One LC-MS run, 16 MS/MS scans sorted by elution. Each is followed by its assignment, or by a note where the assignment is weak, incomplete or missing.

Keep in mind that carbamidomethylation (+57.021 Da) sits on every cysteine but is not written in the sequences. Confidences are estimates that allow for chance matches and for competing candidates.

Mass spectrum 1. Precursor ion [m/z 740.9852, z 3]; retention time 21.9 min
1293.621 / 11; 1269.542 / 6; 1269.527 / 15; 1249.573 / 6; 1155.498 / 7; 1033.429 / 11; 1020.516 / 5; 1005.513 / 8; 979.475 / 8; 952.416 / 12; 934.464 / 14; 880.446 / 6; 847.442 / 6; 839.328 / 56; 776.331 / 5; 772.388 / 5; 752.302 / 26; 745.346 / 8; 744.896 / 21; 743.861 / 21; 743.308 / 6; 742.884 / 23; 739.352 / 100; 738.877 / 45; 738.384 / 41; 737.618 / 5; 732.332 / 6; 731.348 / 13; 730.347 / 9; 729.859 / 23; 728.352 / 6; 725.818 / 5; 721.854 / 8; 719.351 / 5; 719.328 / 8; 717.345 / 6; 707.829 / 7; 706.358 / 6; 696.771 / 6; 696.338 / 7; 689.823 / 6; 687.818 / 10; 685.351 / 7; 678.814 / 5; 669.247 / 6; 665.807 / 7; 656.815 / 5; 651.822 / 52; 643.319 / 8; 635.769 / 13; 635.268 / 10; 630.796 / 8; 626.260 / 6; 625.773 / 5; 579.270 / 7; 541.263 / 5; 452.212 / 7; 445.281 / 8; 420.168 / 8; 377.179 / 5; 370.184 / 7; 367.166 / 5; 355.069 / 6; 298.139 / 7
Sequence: ASSGIEAHSDEANISNNM(ox)SDR
Confidence in the match: 0.90
Mods: oxidation on M18; Formula: C85H137N29O39S
Peak annotations:
| m/z | ion |
|---|---|
| 377.179 | y3 |
| 420.168 | y7++ |
| 626.260 | b13-H2O++ |
| 635.268 | b13++ |
| 635.769 | b13++ isotope |
| 752.302 | y6 |
| 839.328 | y7 |
| 952.416 | y8 |
| 1155.498 | b12 |
| 1269.527 | b13 |

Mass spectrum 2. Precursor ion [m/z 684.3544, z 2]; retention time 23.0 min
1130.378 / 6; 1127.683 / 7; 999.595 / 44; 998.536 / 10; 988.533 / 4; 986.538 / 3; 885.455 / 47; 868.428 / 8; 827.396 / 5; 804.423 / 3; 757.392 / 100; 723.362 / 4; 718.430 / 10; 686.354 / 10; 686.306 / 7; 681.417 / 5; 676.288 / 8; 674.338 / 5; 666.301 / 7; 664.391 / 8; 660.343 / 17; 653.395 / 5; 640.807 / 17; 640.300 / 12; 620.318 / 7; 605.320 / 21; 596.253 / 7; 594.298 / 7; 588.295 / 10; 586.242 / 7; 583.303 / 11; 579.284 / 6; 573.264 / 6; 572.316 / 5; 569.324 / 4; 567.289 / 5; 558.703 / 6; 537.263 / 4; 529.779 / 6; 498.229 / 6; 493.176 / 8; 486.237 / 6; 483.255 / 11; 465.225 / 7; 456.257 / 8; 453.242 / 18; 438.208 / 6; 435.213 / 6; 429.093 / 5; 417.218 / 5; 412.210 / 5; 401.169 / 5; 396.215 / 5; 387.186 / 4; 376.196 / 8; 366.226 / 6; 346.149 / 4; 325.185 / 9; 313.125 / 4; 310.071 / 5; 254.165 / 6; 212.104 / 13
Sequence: ASPNIQPANVNSR
Confidence in the match: 0.99
Mods: none; Formula: C56H94N20O20
Peak annotations:
| m/z | ion |
|---|---|
| 325.185 | internal PNI |
| 376.196 | y3 |
| 453.242 | internal PNIQ |
| 483.255 | b5 |
| 605.320 | y11++ |
| 660.343 | y6 |
| 757.392 | y7 |
| 868.428 | y8-NH3 |
| 885.455 | y8 |
| 998.536 | y9 |

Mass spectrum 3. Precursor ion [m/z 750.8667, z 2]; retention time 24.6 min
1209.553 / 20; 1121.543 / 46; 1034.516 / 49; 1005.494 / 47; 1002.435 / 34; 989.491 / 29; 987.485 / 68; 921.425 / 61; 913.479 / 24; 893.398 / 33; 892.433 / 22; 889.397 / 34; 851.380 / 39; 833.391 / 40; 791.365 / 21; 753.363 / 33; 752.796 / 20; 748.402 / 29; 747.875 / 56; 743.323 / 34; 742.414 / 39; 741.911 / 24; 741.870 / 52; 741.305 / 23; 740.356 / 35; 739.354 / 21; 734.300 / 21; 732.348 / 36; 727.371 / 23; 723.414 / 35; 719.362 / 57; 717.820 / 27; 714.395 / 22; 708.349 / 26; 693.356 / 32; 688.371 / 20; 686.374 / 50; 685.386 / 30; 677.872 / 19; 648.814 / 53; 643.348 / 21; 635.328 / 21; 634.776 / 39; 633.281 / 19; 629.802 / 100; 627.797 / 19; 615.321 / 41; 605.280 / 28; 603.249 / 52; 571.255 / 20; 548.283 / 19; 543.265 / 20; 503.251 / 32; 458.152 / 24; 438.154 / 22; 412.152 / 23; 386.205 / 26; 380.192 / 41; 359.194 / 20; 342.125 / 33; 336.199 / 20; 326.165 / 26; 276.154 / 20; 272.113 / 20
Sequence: LEHSLSDSGTGELR
Confidence in the match: 0.90
Mods: none; Formula: C61H101N19O25
Peak annotations:
| m/z | ion |
|---|---|
| 380.192 | b3 |
| 629.802 | y12++ |
| 719.362 | y7 |
| 741.870 | precursor-H2O++ |
| 851.380 | b8-H2O |
| 921.425 | y9 |
| 1034.516 | y10 |
| 1121.543 | y11 |

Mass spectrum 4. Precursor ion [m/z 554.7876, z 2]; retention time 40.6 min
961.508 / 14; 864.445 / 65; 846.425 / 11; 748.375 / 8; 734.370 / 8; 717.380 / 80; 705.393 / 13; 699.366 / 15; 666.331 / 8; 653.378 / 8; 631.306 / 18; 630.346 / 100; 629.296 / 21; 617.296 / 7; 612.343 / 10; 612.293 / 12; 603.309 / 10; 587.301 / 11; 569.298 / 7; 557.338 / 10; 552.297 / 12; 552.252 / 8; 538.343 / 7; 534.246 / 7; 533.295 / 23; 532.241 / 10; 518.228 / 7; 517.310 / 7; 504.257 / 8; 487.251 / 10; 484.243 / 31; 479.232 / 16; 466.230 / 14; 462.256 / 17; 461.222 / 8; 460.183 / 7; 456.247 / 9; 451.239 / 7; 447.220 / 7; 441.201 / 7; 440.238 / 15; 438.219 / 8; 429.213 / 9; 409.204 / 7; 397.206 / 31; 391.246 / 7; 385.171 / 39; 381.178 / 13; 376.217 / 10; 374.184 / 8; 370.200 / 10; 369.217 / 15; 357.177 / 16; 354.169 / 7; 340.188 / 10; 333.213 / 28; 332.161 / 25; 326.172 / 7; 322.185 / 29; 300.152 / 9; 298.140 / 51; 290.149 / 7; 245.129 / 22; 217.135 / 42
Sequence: FPFSPAEVSK
Confidence in the match: 0.99
Mods: none; Formula: C53H77N11O15
Peak annotations:
| m/z | ion |
|---|---|
| 217.135 | a2 |
| 245.129 | b2 |
| 298.140 | internal PAE |
| 332.161 | internal PFS |
| 333.213 | y3 |
| 374.184 | b3-H2O |
| 385.171 | internal SPAE |
| 397.206 | internal PAEV |
| 429.213 | internal PFSP |
| 461.222 | b4-H2O |
| 462.256 | y4 |
| 479.232 | b4 |
| 484.243 | internal PAEVS |
| 533.295 | y5 |
| 612.343 | y6-H2O |
| 629.296 | internal PFSPAE |
| 630.346 | y6 |
| 699.366 | y7-H2O |
| 717.380 | y7 |
| 846.425 | y8-H2O |
| 864.445 | y8 |
| 961.508 | y9 |

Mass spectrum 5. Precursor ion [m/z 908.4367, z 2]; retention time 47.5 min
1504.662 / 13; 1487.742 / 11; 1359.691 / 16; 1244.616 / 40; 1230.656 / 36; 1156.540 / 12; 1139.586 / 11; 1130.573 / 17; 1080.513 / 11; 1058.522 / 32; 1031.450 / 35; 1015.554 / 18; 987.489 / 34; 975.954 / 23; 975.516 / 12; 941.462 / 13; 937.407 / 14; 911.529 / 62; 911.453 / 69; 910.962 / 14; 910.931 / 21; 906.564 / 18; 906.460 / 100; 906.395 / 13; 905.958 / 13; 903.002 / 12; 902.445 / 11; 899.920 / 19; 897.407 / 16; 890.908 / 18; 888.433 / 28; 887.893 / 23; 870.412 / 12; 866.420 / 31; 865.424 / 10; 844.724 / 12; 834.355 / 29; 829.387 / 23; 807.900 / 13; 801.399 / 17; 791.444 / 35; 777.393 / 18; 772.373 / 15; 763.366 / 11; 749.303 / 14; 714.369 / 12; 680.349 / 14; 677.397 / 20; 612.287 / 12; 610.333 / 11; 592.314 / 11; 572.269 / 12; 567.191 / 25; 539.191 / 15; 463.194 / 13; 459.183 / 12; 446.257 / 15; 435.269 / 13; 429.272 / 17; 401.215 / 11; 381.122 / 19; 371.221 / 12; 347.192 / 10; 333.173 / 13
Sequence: SNADALWAHFQEEAVK
Confidence in the match: 0.90
Mods: none; Formula: C81H118N22O26
Peak annotations:
| m/z | ion |
|---|---|
| 446.257 | y4 |
| 459.183 | b5 |
| 572.269 | b6 |
| 612.287 | b11-H2O++ |
| 763.366 | y13-H2O++ |
| 772.373 | y13++ |
| 807.900 | y14++ |
| 829.387 | b8 |
| 899.920 | precursor-NH3++ |
| 987.489 | y8 |
| 1058.522 | y9 |
| 1244.616 | y10 |

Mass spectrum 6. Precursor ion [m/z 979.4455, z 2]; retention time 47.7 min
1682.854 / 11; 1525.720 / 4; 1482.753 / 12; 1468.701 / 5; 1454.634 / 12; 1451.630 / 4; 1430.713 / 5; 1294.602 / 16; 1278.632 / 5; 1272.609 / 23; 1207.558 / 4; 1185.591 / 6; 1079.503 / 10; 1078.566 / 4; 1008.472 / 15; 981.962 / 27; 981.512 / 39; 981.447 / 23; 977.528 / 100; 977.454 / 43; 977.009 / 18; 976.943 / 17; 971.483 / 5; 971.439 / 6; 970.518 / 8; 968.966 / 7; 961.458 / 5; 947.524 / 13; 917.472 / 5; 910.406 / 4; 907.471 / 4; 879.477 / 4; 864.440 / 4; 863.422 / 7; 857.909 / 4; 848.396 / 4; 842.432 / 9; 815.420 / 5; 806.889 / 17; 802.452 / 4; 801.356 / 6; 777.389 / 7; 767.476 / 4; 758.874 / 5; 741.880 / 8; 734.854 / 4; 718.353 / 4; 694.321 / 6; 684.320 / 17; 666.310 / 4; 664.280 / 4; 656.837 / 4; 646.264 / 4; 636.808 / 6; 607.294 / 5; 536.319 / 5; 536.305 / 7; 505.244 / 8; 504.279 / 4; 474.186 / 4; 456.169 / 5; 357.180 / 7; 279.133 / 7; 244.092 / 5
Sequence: ENIFCSQASNLSTEMAR
Confidence in the match: 0.99
Mods: only the fixed ones; Formula: C79H128N24O30S2
Peak annotations:
| m/z | ion |
|---|---|
| 244.092 | b2 |
| 357.180 | b3 |
| 607.294 | y5 |
| 646.264 | b5-H2O |
| 664.280 | b5 |
| 694.321 | y6 |
| 801.356 | y14++ |
| 857.909 | y15++ |
| 1008.472 | y9 |
| 1079.503 | y10 |
| 1207.558 | y11 |
| 1294.602 | y12 |
| 1454.634 | y13 |

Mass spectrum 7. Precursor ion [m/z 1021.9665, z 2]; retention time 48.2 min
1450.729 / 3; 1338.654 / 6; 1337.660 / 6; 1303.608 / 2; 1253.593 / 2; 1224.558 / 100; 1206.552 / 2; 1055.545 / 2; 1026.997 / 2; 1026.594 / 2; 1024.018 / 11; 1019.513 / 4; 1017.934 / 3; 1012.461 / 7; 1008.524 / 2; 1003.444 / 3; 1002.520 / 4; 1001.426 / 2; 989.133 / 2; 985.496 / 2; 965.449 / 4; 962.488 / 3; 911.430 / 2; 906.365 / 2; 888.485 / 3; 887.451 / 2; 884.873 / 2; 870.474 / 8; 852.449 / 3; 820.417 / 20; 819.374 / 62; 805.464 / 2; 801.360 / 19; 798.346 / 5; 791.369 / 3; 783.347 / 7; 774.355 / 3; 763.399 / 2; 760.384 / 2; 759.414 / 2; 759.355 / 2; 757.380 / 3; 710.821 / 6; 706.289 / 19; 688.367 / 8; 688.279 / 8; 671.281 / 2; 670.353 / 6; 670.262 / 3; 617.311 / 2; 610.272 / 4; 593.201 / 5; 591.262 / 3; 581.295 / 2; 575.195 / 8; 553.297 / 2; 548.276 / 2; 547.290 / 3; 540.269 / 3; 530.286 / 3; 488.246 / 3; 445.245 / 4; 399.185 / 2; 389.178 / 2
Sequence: DSSSTDLLPSEISTDSSSSK
Confidence in the match: 0.90
Mods: none; Formula: C81H135N21O40
Peak annotations:
| m/z | ion |
|---|---|
| 575.195 | b6-H2O |
| 593.201 | b6 |
| 610.272 | y6 |
| 688.279 | b7-H2O |
| 706.289 | b7 |
| 798.346 | y8 |
| 801.360 | b8-H2O |
| 819.374 | b8 |
| 911.430 | y9 |
| 1003.444 | b10 |
| 1206.552 | y12-H2O |
| 1224.558 | y12 |
| 1450.729 | y14 |

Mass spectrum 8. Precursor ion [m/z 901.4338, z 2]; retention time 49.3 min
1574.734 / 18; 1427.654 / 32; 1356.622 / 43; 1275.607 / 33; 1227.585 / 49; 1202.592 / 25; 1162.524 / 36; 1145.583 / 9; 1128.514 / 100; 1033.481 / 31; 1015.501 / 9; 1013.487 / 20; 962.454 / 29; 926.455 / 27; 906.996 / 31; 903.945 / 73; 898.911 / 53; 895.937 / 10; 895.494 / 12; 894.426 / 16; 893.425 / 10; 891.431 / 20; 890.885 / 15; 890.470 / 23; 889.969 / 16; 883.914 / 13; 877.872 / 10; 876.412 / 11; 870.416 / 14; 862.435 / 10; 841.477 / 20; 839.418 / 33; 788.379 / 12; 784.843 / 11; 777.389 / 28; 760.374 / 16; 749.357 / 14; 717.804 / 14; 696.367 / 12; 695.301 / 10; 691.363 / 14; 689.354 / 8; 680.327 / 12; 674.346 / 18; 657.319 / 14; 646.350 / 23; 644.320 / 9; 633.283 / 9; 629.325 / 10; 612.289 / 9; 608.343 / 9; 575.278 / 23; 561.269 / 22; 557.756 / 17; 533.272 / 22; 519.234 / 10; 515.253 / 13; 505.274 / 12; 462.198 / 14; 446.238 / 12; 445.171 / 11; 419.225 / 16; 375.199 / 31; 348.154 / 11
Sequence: INFAEVDSSGSSSGGFLK
Confidence in the match: 0.99
Mods: none; Formula: C78H120N20O29
Peak annotations:
| m/z | ion |
|---|---|
| 348.154 | internal FAE |
| 375.199 | b3 |
| 446.238 | b4 |
| 462.198 | internal NFAE |
| 575.278 | b5 |
| 608.343 | y6 |
| 646.350 | a6 |
| 657.319 | b6-NH3 |
| 674.346 | b6 |
| 839.418 | y9 |
| 876.412 | b8 |
| 926.455 | y10 |
| 1013.487 | y11 |
| 1128.514 | y12 |
| 1227.585 | y13 |
| 1356.622 | y14 |
| 1427.654 | y15 |
| 1574.734 | y16 |

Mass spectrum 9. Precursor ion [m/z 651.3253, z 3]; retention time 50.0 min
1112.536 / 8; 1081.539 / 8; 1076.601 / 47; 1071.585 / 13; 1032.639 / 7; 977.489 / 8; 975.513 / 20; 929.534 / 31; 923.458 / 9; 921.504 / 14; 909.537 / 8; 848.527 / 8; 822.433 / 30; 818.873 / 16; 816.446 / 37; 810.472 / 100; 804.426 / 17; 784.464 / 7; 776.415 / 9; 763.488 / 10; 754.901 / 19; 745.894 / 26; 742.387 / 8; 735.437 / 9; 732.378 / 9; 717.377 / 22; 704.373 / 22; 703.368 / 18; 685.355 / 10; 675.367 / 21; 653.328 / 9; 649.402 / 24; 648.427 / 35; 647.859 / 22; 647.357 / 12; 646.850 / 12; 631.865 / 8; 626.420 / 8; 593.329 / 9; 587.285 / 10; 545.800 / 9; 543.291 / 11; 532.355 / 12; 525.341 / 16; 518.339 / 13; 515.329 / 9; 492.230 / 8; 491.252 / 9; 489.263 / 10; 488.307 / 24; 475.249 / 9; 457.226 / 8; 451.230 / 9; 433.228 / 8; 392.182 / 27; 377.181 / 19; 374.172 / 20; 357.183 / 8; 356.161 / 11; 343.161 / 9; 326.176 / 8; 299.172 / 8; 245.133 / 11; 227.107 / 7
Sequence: LMVAQAQECVFENTIAK
Confidence in the match: 0.90
Mods: only the fixed ones; Formula: C84H138N22O27S2
Peak annotations:
| m/z | ion |
|---|---|
| 245.133 | b2 |
| 543.291 | b5 |
| 675.367 | y6 |
| 742.387 | b7 |
| 804.426 | y7-H2O |
| 822.433 | y7 |
| 921.504 | y8 |
| 1081.539 | y9 |
| 1112.536 | b10-H2O |

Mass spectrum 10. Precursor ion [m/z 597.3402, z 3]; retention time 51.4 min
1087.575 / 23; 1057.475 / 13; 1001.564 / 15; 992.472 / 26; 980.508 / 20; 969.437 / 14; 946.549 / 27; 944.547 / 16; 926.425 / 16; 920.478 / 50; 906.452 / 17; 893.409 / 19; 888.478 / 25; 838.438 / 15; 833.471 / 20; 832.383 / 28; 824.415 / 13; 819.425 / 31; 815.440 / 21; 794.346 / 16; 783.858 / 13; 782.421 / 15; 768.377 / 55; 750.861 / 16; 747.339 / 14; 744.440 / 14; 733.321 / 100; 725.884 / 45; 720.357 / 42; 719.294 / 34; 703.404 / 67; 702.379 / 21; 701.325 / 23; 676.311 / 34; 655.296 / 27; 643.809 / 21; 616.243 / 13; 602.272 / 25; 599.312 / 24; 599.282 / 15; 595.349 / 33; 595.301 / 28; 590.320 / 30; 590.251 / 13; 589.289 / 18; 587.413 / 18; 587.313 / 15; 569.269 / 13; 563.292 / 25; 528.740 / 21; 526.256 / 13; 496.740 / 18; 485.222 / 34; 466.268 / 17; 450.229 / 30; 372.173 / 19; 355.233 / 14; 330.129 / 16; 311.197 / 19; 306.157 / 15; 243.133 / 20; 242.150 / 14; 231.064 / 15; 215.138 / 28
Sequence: LLLPNTHISVIGEIDR
Confidence in the match: 0.90
Mods: none; Formula: C80H136N22O24
Peak annotations:
| m/z | ion |
|---|---|
| 589.289 | y5 |
| 702.379 | y6 |
| 725.884 | y13++ |
| 782.421 | y14++ |
| 888.478 | y8 |
| 1001.564 | y9 |

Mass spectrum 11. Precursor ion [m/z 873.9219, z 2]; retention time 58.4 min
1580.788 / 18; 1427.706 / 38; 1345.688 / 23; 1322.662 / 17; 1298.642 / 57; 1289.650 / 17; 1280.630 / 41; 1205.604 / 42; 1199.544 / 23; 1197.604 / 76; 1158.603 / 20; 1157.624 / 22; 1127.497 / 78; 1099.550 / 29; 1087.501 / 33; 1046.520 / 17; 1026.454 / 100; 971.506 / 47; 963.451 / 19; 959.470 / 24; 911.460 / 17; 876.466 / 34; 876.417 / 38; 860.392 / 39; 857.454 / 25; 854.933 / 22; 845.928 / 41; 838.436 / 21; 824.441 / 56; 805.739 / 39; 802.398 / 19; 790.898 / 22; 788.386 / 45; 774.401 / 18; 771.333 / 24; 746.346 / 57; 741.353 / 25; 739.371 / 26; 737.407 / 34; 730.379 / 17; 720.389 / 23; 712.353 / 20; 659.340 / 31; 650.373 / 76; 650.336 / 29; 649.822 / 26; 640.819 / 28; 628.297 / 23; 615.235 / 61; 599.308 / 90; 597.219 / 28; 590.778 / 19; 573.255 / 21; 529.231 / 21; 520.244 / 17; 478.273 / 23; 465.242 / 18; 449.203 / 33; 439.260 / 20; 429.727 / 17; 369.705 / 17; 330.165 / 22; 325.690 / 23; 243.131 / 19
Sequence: LGYDPLEVNPEDMVR
Confidence in the match: 0.90
Mods: none; Formula: C76H119N19O26S
Peak annotations:
| m/z | ion |
|---|---|
| 449.203 | b4 |
| 640.819 | y11-H2O++ |
| 649.822 | y11++ |
| 659.340 | b6 |
| 746.346 | y6 |
| 788.386 | b7 |
| 860.392 | y7 |
| 959.470 | y8 |
| 1280.630 | y11-H2O |
| 1298.642 | y11 |

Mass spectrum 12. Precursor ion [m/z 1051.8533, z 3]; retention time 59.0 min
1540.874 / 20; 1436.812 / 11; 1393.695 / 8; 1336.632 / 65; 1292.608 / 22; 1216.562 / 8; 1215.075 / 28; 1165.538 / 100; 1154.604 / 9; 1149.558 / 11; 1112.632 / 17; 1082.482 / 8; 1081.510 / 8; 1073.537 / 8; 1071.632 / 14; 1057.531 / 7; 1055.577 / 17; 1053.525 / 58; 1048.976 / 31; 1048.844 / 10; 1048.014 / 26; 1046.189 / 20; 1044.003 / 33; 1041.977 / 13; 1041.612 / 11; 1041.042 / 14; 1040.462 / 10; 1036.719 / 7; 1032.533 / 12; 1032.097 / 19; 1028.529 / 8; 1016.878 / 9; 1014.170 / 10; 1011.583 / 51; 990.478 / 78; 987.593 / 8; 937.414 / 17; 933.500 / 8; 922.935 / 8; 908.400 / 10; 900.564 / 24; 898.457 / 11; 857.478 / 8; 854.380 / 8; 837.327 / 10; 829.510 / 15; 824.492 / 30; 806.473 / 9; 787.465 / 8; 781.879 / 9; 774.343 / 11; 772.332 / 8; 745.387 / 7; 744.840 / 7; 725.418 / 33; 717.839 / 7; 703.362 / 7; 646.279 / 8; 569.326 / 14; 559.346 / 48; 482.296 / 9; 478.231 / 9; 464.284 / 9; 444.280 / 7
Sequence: IAPSISGVVPASNDDDSMESM(ox)GIHGLLSPLK
Confidence in the match: 0.35
Other candidates: IAPSISGVVPASNDDDSM(ox)ESMGIHGLLSPLK [0.25]
Peak annotations (best match):
| m/z | ion |
|---|---|
| 444.280 | y4 |
| 464.284 | b5-H2O |
| 482.296 | b5 |
| 569.326 | b6 |
| 725.418 | b8 |
| 806.473 | b9-H2O |
| 824.492 | b9 |
| 990.478 | y29+++ |
| 1046.189 | precursor-NH3+++ |
| 1081.510 | y20++ |
| 1165.538 | y22++ |
| 1215.075 | y23++ |
| 1336.632 | y26++ |

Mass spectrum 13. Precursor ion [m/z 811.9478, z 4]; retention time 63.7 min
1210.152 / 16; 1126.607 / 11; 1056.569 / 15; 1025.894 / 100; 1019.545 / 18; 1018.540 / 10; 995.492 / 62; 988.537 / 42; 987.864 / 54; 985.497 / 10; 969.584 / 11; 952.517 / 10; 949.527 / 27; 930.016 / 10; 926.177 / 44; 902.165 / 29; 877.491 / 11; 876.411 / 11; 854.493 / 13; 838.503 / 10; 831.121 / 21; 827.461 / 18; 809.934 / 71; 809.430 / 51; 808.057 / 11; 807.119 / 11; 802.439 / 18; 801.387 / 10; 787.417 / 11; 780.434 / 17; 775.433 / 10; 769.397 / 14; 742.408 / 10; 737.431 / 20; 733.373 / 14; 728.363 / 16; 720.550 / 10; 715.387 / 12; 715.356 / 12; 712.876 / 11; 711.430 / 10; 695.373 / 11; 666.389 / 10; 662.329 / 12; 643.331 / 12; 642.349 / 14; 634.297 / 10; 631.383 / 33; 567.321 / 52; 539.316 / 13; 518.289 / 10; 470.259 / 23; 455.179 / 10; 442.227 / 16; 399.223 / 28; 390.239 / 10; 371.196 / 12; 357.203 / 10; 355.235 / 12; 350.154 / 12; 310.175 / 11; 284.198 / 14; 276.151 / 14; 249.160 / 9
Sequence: AVLDAATIAGLHPLHLIHETTATALAYGIYK
Confidence in the match: 0.90
Mods: none; Formula: C150H238N38O42
Peak annotations:
| m/z | ion |
|---|---|
| 284.198 | b3 |
| 310.175 | y2 |
| 355.235 | internal IAGL |
| 399.223 | b4 |
| 470.259 | b5 |
| 567.321 | b12++ |
| 642.349 | b7 |
| 711.430 | internal PLHLIH |
| 737.431 | b8-H2O |
| 807.119 | y22+++ |
| 827.461 | y7 |
| 902.165 | y25+++ |
| 949.527 | y27+++ |
| 987.864 | y28+++ |
| 1056.569 | y19++ |
| 1210.152 | y22++ |

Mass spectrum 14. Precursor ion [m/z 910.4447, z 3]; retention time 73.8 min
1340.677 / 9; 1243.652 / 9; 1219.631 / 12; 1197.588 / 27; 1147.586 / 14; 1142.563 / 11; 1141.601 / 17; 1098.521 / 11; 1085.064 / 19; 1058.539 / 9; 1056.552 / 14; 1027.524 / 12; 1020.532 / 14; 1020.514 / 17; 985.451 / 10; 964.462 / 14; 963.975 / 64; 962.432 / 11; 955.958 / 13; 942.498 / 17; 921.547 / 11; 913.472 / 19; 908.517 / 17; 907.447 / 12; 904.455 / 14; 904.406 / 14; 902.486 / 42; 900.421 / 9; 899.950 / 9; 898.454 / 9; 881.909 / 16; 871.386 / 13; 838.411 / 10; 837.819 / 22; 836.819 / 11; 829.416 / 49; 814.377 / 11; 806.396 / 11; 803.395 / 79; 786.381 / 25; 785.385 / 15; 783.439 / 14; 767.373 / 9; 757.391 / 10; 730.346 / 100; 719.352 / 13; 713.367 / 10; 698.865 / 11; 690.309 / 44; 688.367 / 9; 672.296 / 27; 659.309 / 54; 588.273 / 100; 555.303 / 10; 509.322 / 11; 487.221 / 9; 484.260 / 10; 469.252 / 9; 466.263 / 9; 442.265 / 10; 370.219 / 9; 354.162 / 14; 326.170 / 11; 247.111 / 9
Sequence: DSSLTWIPLSAMENQNLVAAPSDNR
Confidence in the match: 0.90
Mods: none; Formula: C116H185N33O41S
Peak annotations:
| m/z | ion |
|---|---|
| 588.273 | y5 |
| 659.309 | y6 |
| 672.296 | b6-H2O |
| 690.309 | b6 |
| 730.346 | y7 |
| 785.385 | b7-H2O |
| 803.395 | b7 |
| 829.416 | y8 |
| 942.498 | y9 |
| 963.975 | y18++ |
| 1020.514 | y19++ |
| 1056.552 | y10 |

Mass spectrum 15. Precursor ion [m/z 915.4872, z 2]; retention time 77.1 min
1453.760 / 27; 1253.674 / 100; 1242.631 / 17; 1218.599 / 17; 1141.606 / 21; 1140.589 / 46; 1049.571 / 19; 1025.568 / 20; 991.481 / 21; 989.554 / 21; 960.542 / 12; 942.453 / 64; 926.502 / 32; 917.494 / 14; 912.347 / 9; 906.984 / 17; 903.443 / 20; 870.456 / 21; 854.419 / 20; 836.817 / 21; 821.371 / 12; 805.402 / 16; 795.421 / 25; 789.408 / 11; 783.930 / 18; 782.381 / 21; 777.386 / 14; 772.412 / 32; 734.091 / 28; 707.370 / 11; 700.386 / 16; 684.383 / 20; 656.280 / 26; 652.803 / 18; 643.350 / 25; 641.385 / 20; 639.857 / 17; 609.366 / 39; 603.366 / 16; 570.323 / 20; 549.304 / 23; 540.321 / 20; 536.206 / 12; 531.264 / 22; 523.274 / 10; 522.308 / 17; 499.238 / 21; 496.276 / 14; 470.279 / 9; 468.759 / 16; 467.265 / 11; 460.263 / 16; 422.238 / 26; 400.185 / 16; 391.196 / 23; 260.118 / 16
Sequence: YLNSVLDVYELVFQK
Confidence in the match: 0.90
Mods: none; Formula: C87H132N18O25
Peak annotations:
| m/z | ion |
|---|---|
| 391.196 | b3 |
| 422.238 | y3 |
| 805.402 | b7 |
| 926.502 | y7 |
| 1025.568 | y8 |
| 1140.589 | y9 |
| 1253.674 | y10 |

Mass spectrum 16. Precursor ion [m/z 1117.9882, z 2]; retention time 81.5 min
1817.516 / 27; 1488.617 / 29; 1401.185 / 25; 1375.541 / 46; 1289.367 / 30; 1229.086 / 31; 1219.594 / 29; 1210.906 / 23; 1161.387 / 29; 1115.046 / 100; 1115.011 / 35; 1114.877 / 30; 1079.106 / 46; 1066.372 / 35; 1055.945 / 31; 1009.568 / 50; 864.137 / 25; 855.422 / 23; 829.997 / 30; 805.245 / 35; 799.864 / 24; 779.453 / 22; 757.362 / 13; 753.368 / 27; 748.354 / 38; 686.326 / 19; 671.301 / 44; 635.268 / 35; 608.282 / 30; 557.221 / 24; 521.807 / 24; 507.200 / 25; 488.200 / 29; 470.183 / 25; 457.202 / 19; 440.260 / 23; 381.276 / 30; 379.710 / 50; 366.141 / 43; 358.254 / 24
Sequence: (ac)-ASTADFLLDDQTDEDFFDK
Confidence in the match: 0.60
Peak annotations:
| m/z | ion |
|---|---|
| 470.183 | b5-H2O |
| 488.200 | b5 |
| 635.268 | b6 |
| 671.301 | y5 |
| 748.354 | b7 |

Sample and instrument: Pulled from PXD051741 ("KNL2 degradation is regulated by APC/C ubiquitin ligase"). Source species: Arabidopsis thaliana. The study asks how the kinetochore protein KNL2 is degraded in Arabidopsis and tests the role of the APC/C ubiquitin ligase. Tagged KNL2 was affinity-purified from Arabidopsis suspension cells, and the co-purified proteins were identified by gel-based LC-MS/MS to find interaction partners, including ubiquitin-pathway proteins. The sample: extract: IgG bead affinity purification, in-gel tryptic digest. Protease used: trypsin. Instrument = maXis.